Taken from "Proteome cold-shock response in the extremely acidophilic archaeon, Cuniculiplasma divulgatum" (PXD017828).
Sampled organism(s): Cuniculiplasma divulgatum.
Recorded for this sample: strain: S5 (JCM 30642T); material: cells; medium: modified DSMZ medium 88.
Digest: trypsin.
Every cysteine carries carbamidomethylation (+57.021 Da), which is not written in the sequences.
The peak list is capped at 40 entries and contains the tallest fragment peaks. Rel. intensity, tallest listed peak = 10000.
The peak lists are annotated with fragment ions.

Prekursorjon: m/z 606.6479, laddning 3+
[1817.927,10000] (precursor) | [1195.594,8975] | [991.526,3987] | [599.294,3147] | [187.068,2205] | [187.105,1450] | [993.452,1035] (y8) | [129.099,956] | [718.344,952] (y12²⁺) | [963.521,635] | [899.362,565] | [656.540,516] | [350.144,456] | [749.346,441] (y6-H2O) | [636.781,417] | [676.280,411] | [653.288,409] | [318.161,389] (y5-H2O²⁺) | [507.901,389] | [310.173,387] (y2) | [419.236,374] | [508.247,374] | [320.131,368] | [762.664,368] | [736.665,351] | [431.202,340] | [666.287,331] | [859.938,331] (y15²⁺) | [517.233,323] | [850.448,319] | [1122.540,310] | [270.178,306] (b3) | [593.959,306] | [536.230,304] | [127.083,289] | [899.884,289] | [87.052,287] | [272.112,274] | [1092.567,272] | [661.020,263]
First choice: VGLINAEKPENLDDYK
Match probability: 90%
PTMs: none
Elemental formula: C80H128N20O28
Calculated monoisotopic mass: 1816.9207 Da
Error: +0.6 ppm
Bond coverage: 5 of 15
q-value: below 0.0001
Residues the ladder does not order: G2-L3, N5-K8, P9-D14, Y15-K16